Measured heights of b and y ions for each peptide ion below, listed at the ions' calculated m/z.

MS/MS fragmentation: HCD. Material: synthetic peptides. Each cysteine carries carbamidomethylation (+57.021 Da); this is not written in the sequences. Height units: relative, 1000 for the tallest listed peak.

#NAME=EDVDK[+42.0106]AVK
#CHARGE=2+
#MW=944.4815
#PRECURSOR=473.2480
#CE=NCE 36
m/z & height & ion \\
147.113 & 600 & y1 \\
245.077 & 160 & b2 \\
246.181 & 370 & y2 \\
317.218 & 420 & y3 \\
351.213 & 20 & y6++ \\
487.324 & 490 & y4 \\
602.351 & 1000 & y5 \\
701.419 & 270 & y6 \\
816.446 & 90 & y7 \\
$$$$

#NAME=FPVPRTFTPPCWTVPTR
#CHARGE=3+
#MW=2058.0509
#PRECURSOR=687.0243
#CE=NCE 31
m/z & height & ion \\
175.119 & 40 & y1 \\
245.128 & 210 & b2 \\
344.197 & 80 & b3 \\
373.219 & 230 & y3 \\
423.237 & 20 & b7++ \\
472.288 & 120 & y4 \\
473.761 & 50 & b8++ \\
508.753 & 130 & y8++ \\
557.279 & 1000 & y9++ \\
570.814 & 30 & b10++ \\
573.336 & 320 & y5 \\
650.829 & 40 & b11++ \\
698.398 & 20 & b6 \\
759.415 & 300 & y6 \\
845.467 & 40 & b7 \\
858.438 & 680 & y14++ \\
907.972 & 270 & y15++ \\
919.445 & 160 & y7 \\
946.515 & 450 & b8 \\
956.499 & 180 & y16++ \\
1016.498 & 370 & y8 \\
1113.551 & 110 & y9 \\
1300.651 & 40 & b11 \\
$$$$

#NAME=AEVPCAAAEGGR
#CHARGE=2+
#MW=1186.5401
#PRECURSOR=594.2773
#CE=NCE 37
m/z & height & ion \\
175.119 & 50 & y1 \\
201.087 & 790 & b2 \\
289.162 & 190 & y3 \\
300.155 & 30 & b3 \\
396.177 & 40 & y8++ \\
418.204 & 70 & y4 \\
444.703 & 450 & y9++ \\
489.242 & 160 & y5 \\
560.279 & 290 & y6 \\
631.316 & 580 & y7 \\
791.346 & 520 & y8 \\
888.399 & 1000 & y9 \\
987.468 & 40 & y10 \\
$$$$